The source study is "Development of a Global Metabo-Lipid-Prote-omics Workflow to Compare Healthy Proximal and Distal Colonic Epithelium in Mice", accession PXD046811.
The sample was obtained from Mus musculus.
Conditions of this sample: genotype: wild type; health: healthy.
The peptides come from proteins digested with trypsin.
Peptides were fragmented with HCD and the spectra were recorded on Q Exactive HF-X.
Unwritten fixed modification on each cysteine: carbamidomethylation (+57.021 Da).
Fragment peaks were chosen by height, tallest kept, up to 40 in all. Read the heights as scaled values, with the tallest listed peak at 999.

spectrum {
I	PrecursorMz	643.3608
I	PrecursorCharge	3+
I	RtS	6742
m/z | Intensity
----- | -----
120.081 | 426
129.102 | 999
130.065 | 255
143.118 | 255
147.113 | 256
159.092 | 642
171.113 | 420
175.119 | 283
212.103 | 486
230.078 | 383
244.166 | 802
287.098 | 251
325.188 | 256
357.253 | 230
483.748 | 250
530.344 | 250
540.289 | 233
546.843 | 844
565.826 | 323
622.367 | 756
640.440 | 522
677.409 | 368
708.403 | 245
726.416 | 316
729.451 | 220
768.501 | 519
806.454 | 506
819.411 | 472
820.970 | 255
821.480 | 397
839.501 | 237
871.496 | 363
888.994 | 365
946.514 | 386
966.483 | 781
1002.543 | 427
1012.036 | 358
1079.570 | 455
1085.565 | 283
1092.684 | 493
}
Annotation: 147.113: y1, 729.451: y6, 820.970: y13²⁺, 871.496: y14²⁺, 129.102: y1-H2O, 159.092: immonium W
Rank 1: WTEDRWIVLQDILLK (prob. 0.90)
Intensity explained: 17%
Cleavages seen: 4 of 14
Residues whose order the peaks leave open: E3-L9, Q10-L14